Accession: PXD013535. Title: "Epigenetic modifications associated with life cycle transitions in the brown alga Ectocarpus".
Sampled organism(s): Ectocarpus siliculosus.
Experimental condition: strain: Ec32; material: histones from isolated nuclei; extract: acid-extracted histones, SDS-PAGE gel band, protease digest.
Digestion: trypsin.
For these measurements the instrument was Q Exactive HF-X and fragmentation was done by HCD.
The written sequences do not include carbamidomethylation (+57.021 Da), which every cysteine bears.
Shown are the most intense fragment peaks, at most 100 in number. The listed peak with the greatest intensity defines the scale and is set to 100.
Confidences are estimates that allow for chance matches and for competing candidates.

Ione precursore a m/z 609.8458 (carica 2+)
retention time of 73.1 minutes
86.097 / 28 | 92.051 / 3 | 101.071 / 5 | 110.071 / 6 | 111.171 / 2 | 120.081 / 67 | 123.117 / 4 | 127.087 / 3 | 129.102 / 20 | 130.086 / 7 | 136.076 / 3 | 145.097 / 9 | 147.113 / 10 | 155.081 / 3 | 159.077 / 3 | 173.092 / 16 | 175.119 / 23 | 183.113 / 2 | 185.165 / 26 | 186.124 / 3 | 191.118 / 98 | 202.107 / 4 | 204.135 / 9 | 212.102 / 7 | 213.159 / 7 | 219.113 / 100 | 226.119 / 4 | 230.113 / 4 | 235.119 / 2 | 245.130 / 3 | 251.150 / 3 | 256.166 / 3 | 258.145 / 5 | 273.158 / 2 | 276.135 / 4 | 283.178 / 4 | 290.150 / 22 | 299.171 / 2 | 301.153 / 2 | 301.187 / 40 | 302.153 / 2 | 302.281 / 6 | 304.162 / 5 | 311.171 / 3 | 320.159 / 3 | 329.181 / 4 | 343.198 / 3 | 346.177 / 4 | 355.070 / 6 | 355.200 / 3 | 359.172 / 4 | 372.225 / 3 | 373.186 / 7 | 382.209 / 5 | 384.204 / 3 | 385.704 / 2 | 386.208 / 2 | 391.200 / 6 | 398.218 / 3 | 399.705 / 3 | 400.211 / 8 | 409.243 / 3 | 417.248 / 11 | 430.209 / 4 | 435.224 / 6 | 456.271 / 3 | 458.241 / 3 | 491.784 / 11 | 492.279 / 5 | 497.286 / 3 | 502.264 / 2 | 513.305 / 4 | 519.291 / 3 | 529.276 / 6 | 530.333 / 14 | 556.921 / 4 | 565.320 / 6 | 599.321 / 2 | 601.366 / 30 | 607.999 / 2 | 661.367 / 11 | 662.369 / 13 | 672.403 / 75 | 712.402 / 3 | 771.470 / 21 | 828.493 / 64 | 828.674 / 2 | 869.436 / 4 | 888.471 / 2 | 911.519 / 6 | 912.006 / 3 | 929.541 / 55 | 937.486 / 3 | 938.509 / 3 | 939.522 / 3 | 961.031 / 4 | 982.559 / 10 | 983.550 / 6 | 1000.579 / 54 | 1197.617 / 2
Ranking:
#1 AFATGVAALLER, confident
Modifications: none | Calculated monoisotopic mass: 1217.6768 Da | Share of listed intensity explained: 71% | From protein: Chalcone Isomerase (CHI, D7FP06) | Position in protein: 221-232 | Species: Ectocarpus siliculosus | Neutral mass: 1217.677 Da | Order not shown by the fragments: A1-F2
Peak annotations:
219.113	b2
191.118	a2
672.403	y6
120.081	imm. F
828.493	y8
929.541	y9
1000.579	y10
601.366	y5
86.097	imm. L/I
175.119	y1
290.150	b3
771.470	y7
173.092	int AT
530.333	y4
417.248	y3
491.784	y10-18^2+
982.559	y10-18
145.097	int AT-28
373.186	b4-18
212.102	int ATG-18
983.550	y10-17
391.200	b4
529.276	b6-18
565.320	y11-18^2+
304.162	y2
492.279	y10-17^2+
258.145	int TGV
430.209	b5-18
329.181	int ATGV
230.113	int ATG
513.305	y4-17
159.077	int TG
320.159	int FAT
155.081	int AT-18
256.166	int AAL
456.271	y9-18^2+
299.171	int GVAA